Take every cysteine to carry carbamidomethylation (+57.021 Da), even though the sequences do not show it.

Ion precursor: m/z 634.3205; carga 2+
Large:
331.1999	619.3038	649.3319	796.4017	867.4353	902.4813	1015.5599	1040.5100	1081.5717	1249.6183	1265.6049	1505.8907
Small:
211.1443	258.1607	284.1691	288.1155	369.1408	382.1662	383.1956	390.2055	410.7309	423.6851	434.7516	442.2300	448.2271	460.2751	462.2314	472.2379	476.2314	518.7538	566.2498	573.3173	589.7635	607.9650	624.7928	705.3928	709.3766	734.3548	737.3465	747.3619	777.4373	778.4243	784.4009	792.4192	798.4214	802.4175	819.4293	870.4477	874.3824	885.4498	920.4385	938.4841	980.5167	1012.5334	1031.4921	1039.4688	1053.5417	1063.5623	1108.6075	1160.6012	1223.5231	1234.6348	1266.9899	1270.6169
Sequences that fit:
1. ADTLAFEMK(hib)R [0.90]
Mods: hydroxyisobutyrylation on K9 | Molecular formula: C55H90N14O18S | Theoretical neutral mass: 1266.6278 Da | Explained intensity: 29% | Cleavages seen: 5 of 9 | Source protein: Protein Hook homolog 1 (Hook1, Q8BIL5) | Protein positions: 392-401 | Organism: Mus musculus
Ion assignments: 867.44 = y6, 796.40 = y5, 619.30 = b6, 649.33 = y4, 1081.57 = y8, 980.52 = y7, 472.24 = b5, 288.12 = b3, 1063.56 = y8-H2O, 383.20 = b4-H2O

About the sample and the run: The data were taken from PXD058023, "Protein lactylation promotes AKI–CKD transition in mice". organism=Mus musculus. The sample: material: kidney. Digestion of the proteins employed trypsin. The data come from timsTOF Pro. The software merged each recognised isotope cluster into one peak at charge 1.